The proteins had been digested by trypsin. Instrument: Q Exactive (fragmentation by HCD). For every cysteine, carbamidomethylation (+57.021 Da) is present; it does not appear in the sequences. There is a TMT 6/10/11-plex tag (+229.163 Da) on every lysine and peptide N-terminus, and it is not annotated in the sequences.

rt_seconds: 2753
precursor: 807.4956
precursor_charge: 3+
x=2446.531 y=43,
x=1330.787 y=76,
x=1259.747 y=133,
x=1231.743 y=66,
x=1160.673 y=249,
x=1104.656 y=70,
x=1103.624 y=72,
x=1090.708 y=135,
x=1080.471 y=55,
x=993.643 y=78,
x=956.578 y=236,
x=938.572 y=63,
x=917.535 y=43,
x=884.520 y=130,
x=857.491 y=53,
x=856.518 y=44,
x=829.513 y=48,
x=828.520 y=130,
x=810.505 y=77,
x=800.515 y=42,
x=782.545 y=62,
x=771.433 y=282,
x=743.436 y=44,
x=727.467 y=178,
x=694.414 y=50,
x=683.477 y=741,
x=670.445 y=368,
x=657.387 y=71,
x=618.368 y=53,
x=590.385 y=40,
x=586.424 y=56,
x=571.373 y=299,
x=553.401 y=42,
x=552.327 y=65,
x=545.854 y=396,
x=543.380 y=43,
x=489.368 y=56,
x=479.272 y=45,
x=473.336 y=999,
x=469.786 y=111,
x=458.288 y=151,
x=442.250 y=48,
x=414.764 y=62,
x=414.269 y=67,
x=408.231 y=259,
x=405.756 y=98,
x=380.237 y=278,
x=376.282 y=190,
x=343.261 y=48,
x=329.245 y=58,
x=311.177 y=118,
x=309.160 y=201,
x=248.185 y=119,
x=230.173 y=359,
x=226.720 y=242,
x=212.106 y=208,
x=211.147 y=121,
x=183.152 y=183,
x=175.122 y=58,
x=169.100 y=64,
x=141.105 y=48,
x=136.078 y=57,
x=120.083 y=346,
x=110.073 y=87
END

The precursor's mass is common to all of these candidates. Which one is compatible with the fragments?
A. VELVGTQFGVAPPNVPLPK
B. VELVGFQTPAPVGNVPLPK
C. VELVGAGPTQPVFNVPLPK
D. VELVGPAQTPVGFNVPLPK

Answer: A
Match counts for b and y ions: 18 for A, 11 for B, 10 for C and 10 for D.

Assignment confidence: 0.99
Peaks accounted for: 120.083 is F immonium; 141.105 is internal AP-CO; 169.100 is internal AP; 183.152 is internal PL-CO; 211.147 is internal PL; 212.106 is internal PN; 230.173 is cleaved tag; 309.160 is internal PPN; 311.177 is internal PNV; 329.245 is b1; 376.282 is y1; 408.231 is internal PPNV; 458.288 is b2; 473.336 is y2; 543.380 is a3; 545.854 is y8++; 571.373 is b3; 586.424 is y3; 618.368 is internal PPNVPL; 670.445 is b4; 683.477 is y4; 727.467 is b5; 782.545 is y5; 800.515 is a6; 810.505 is b6-H2O; 828.520 is b6; 829.513 is b6 isotope; 938.572 is b7-H2O; 956.578 is b7; 993.643 is y7; 1090.708 is y8; 1160.673 is b9; 1231.743 is a10; 1259.747 is b10; 1330.787 is b11